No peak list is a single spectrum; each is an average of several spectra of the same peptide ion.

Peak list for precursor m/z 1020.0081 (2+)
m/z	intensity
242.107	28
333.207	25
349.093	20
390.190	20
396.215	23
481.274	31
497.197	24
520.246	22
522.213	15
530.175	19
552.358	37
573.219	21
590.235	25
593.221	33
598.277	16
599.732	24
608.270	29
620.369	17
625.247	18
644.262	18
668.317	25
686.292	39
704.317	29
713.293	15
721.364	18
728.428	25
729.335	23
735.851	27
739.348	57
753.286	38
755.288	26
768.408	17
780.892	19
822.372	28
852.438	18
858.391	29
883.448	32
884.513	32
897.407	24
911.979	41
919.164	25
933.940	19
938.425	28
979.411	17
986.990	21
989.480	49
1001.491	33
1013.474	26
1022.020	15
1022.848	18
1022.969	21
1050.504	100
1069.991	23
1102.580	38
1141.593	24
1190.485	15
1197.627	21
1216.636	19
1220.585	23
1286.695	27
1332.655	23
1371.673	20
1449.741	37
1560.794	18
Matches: {"GC(+57.02)MLQYALLHLAGYDSVK": "99%"}
Mods: carbamidomethylation on C2
Chemical formula: C91H143N23O26S2
Calculated mass: 2038.0016 Da
Bonds covered: 10 of 17
Species: Zea mays
Residues whose order the peaks leave open: G1-M3, L4-Q5, A7-L8, G13-D15, V17-K18
Peaks accounted for: 333.207 [y3], 349.093 [b3], 573.219 [b5-NH3], 590.235 [b5], 668.317 [y6], 739.348 [y7], 753.286 [b6], 780.892 [y14-NH3^2], 852.438 [y8], 897.407 [b16^2], 938.425 [b17-NH3^2], 989.480 [y9], 1050.504 [b9], 1102.580 [y10], 1197.627 [y11-H2O], 1286.695 [y12], 1371.673 [b12], 1449.741 [y13], 1560.794 [y14-NH3]

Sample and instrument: Organism: Zea mays. Ions fragmented via CID.